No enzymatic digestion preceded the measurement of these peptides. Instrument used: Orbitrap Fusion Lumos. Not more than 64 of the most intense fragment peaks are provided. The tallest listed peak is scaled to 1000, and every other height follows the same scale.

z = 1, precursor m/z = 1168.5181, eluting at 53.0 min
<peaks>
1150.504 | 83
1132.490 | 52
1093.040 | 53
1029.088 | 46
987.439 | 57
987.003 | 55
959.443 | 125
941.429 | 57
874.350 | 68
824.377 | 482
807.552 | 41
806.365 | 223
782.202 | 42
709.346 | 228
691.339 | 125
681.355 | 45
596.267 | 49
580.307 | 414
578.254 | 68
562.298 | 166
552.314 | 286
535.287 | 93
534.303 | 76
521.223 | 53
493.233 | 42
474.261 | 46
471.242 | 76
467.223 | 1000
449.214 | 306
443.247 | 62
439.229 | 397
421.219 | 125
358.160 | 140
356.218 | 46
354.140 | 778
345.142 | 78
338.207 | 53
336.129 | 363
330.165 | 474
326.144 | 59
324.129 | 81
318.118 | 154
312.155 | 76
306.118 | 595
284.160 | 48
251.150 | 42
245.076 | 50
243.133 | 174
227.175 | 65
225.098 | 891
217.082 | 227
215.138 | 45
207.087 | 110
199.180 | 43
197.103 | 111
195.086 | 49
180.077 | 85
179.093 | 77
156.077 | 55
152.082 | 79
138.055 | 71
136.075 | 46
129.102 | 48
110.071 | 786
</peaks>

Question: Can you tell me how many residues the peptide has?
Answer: 9 residues.

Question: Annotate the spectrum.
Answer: {"345.142": "y2 +YY", "225.098": "b2 +HS", "354.140": "b3 +E", "467.223": "b4 +L", "580.307": "b5 +L", "709.346": "b6 +E", "824.377": "b7 +D", "987.439": "b8 +Y", "449.214": "b4-H2O", "562.298": "b5-H2O", "691.339": "b6-H2O", "806.365": "b7-H2O", "197.103": "a2", "326.144": "a3", "439.229": "a4", "552.314": "a5", "681.355": "a6", "959.443": "a8", "1150.504": "p-H2O", "199.180": "int. LL-CO", "215.138": "int. EL-CO", "217.082": "int. SE", "227.175": "int. LL", "243.133": "int. EL", "245.076": "int. ED", "312.155": "int. SEL-H2O", "330.165": "int. SEL", "338.207": "int. ELL-H2O", "356.218": "int. ELL", "358.160": "int. LED", "443.247": "int. SELL", "471.242": "int. LLED", "521.223": "int. LEDY", "110.071": "Imm-H", "136.075": "Imm-Y"}

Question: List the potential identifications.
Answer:
1. HSELLEDYY (confidence 99%)

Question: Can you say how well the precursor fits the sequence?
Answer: The calculated m/z equals 1168.5157; accordingly, the error equals +2.1 ppm.

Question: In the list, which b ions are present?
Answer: b2, b3, b4, b5, b6, b7 and b8.

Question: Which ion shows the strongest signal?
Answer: The ion at m/z 467.223 is b4, corresponding to the first 4 residues (HSEL), charge 1+.

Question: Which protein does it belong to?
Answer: ATP-binding cassette sub-family D member 3 (ABCD3, P28288), residues 350 to 358.